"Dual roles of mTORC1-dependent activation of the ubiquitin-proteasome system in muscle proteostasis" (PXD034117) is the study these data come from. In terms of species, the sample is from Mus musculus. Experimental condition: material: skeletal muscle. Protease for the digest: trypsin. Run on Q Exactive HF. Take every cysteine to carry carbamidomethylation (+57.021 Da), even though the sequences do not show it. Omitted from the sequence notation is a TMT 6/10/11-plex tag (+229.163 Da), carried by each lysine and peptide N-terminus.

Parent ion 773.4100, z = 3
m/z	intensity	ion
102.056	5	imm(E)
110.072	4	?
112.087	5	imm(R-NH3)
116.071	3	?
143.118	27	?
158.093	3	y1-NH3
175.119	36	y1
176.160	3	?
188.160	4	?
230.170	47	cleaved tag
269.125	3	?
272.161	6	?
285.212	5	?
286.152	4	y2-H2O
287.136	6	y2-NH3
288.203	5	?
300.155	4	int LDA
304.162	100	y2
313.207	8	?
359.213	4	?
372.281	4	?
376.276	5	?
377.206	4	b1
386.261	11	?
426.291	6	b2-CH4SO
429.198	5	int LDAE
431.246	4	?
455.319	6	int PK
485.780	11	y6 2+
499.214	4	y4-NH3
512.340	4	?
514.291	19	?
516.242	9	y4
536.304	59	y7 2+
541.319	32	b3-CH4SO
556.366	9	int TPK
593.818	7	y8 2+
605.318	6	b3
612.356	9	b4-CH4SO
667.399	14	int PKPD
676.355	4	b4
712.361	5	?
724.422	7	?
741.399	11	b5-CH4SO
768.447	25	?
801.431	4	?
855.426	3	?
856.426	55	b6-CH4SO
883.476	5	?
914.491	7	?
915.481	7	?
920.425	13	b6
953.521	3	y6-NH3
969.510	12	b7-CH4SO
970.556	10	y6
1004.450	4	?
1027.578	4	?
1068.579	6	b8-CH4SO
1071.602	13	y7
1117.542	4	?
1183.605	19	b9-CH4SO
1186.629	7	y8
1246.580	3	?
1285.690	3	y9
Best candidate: M[+15.9949]LDAEDIVN[+0.9840]TPKPDER - 0.99
Elemental formula: C93[13C]8H166N22[15N]2O35S
Calculated mass: 2317.1877 Da
Mass error: +8.8 ppm
Organism: Mus musculus
Measured neutral mass: 2317.208 Da